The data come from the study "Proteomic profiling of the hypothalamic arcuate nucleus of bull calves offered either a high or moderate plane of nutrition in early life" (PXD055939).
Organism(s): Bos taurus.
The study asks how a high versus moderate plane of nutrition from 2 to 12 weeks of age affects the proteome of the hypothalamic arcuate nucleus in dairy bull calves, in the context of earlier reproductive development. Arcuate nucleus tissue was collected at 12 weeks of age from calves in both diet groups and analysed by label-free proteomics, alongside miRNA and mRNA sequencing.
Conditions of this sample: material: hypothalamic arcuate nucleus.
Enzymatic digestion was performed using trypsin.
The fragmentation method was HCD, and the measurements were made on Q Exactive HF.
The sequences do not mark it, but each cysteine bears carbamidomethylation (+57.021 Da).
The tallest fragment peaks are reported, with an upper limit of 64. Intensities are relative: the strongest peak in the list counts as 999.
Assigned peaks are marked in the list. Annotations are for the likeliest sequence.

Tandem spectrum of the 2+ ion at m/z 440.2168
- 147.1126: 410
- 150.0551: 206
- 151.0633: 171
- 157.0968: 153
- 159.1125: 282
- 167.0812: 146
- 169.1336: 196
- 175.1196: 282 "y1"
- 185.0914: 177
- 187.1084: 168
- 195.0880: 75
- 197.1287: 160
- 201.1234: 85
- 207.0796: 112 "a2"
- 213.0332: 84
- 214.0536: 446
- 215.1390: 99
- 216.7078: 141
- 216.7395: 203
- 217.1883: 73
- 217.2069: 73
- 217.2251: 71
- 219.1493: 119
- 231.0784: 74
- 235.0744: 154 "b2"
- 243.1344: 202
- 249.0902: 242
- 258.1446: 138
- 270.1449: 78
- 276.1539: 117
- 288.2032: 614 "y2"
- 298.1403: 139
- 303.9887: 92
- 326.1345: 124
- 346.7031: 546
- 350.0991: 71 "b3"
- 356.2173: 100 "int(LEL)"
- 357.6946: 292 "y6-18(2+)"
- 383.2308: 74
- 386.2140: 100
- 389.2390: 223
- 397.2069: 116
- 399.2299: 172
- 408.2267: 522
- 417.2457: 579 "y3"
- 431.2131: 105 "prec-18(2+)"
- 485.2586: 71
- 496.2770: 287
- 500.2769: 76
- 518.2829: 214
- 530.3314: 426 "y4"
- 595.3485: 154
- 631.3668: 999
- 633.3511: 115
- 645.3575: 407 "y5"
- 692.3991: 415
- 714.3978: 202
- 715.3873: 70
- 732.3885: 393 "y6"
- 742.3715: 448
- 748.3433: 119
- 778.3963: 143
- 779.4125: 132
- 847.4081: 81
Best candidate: M(ox)SDLELR [0.99]
Molecular formula: C35H62N10O14S | Mass error: +2.6 ppm | Matched intensity: 26% | Bonds covered: 6 of 6 | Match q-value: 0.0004 | Organism: Bos taurus | Cleavage: one end was not made by the enzyme | Stretches of unproven order: none